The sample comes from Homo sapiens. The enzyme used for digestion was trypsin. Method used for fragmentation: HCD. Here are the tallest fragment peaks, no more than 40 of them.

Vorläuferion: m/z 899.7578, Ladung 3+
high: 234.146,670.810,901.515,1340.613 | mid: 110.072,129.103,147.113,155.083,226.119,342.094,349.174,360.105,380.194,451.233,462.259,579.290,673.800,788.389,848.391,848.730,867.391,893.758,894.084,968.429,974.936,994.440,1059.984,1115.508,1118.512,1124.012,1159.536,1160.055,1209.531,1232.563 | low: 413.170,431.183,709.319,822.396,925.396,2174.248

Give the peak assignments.
y2 (234.15) | PQ internal (226.12) | parent-NH3 3+ (894.08) | y22-NH3 2+ (1115.51) | imm(H) (110.07) | y21 2+ (1059.98) | y1-H2O (129.10) | y3 (349.17) | y4 (462.26) | y12 (1209.53) | b4 (380.19) | parent-H2O 3+ (893.76) | b23 2+ (1118.51) | b25 2+ (1232.56) | b5 (451.23) | y23 2+ (1159.54) | y1 (147.11) | b6 (579.29) | y10 (994.44) | y13 2+ (673.80) | b2 (155.08) | y22 2+ (1124.01) | y19 2+ (974.94) | b16 2+ (788.39) | y18 2+ (925.40) | DLDS internal (431.18) | y8 (822.40)

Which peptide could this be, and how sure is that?
PGPQAQGLVMEAATHSQGDGSTDLDSK
Posterior probability: 0.99

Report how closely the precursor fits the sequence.
The calculated m/z comes out at 899.7522, for an error of +6.2 ppm.

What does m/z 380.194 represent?
The peak at m/z 380.194 belongs to b4, i.e. the first 4 residues (PGPQ), charge 1+.